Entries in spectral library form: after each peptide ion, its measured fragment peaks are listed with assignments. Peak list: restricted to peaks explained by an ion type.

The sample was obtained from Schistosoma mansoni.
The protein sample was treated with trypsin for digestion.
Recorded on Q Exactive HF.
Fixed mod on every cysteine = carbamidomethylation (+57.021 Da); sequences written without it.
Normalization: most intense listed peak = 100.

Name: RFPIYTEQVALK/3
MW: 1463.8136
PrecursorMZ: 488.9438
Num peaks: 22
101.071 10 immonium Q
102.055 11 immonium E
120.081 66 immonium F
129.102 21 y1-H2O
130.086 70 y1-NH3
136.075 100 immonium Y
147.113 24 y1
260.196 5 y2
304.176 41 b2
331.233 10 y3
430.302 5 y4
486.318 48 a4
514.312 76 b4
558.359 9 y5
649.380 22 a5
651.345 11 b11-NH3++
669.396 5 y6-H2O
677.379 19 b5
687.404 17 y6
760.410 6 b6-H2O
788.446 26 y7
951.512 5 y8
Assignment confidence: confident, 99%

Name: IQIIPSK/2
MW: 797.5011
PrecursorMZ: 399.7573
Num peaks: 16
84.044 14 immonium Q-NH3
84.081 32 immonium K-NH3
86.097 100 immonium L/I
101.071 7 immonium Q
129.102 67 y1-H2O
130.086 10 y1-NH3
147.113 19 y1
214.155 3 a2
225.123 4 b2-NH3
234.145 6 y2
242.150 10 b2
313.187 4 y3-H2O
331.197 44 y3
557.367 5 y5
668.397 6 y6-NH3
685.424 4 y6
Assignment confidence: confident, 99%

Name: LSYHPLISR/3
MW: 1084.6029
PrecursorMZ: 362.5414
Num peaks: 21
86.097 100 immonium L/I
110.071 38 immonium H
136.075 11 immonium Y
158.092 3 y1-NH3
173.128 2 a2
175.118 11 y1
183.149 2 internal PL-CO
201.123 6 b2
211.144 4 internal PL
235.118 1 internal HP
262.150 2 y2
301.129 5 internal YH
352.713 2 y6-H2O++
370.150 11 internal SYH-H2O
375.235 4 y3
388.160 6 internal SYH
488.318 6 y4
567.358 2 y5-H2O
568.346 2 y5-NH3
585.371 93 y5
722.430 8 y6
Assignment confidence: confident, 99%